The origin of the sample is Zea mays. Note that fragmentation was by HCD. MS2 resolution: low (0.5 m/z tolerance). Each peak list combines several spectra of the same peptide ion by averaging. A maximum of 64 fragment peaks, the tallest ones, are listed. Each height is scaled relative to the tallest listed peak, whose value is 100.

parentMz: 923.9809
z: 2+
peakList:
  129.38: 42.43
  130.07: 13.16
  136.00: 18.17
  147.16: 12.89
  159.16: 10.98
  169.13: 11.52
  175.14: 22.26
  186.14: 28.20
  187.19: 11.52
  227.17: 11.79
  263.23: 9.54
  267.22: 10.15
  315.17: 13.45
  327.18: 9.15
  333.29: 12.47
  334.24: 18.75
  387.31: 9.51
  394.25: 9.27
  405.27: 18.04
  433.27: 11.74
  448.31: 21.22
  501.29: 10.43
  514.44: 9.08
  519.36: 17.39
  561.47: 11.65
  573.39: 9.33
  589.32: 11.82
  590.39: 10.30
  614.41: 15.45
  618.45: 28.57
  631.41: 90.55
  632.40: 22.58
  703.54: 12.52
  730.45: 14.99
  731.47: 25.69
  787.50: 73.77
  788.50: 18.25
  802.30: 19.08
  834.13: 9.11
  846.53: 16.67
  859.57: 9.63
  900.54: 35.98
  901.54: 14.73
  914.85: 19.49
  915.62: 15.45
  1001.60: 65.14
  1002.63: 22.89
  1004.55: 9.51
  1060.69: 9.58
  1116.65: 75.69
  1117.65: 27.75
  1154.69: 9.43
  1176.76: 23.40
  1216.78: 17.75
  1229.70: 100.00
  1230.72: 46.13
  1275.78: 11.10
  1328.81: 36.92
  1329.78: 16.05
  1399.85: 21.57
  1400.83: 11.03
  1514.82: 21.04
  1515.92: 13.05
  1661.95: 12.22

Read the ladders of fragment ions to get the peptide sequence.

Precursor (2+) at m/z 923.9809: neutral mass 1845.947 Da.

Take water plus a proton (19.018) as the start and read the y series from the C-terminus:
y1 175.14: +156.12 = R
y3 405.27: +230.13 = a gap consistent with D + D, or E + T, or M + V
y5 631.41: +226.14 = a gap consistent with E + P, or L/I + L/I
y6 730.45: +99.04 = V
y7 787.50: +57.05 = G
y8 900.54: +113.04 = L/I
y9 1001.60: +101.06 = T
y10 1116.65: +115.05 = D
y11 1229.70: +113.05 = L/I
y12 1328.81: +99.11 = V
y13 1399.85: +71.04 = A
y14 1514.82: +114.97 = D
y15 1661.95: +147.13 = F
From the final y ion to the whole peptide (MH+): 185.00 = a gap consistent with A + N, or G + K/Q

The b series goes from the N-terminus, and its starting value is a proton (1.007):
b2 186.14: +185.13 = a gap consistent with A + N, or G + K/Q
b3 333.29: +147.15 = F
b4 448.31: +115.02 = D
b5 519.36: +71.05 = A
b6 618.45: +99.09 = V
b7 731.47: +113.02 = L/I
b8 846.53: +115.06 = D
b10 1060.69: +214.16 = a gap consistent with D + V, or L/I + T
b 1216.78: +156.09 = a gap consistent with R, or G + V

Together the steps give (185.13 Da)FDAVLDTLGV(226.14 Da)(230.13 Da)R, with each open stretch written as its mass. Mass does not tell L from I, so L stands for either.

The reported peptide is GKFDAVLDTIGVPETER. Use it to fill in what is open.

185.13 Da is GK, whose residues add up to 185.116.
226.14 Da is PE, whose residues add up to 226.095.
230.13 Da is TE, whose residues add up to 230.090.
The whole peptide comes to 1845.947 Da, against 1845.947 measured.

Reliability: 99%
Identified fragments: 169.13 -> b2-NH3, 175.14 -> y1, 186.14 -> b2, 315.17 -> b3-H2O, 333.29 -> b3, 387.31 -> y3-H2O, 405.27 -> y3, 448.31 -> b4, 501.29 -> b5-H2O, 519.36 -> b5, 614.41 -> y5-NH3, 618.45 -> b6, 631.41 -> y5, 632.40 -> y5 M+1, 703.54 -> a7, 730.45 -> y6, 731.47 -> b7, 787.50 -> y7, 788.50 -> y7 M+1, 846.53 -> b8, 900.54 -> y8, 901.54 -> y8 M+1, 914.85 -> precursor-H2O 2+, 1001.60 -> y9, 1002.63 -> y9 M+1, 1060.69 -> b10, 1116.65 -> y10, 1216.78 -> b12, 1229.70 -> y11, 1230.72 -> y11 M+1, 1328.81 -> y12, 1329.78 -> y12 M+1, 1399.85 -> y13, 1400.83 -> y13 M+1, 1514.82 -> y14, 1515.92 -> y14 M+1, 1661.95 -> y15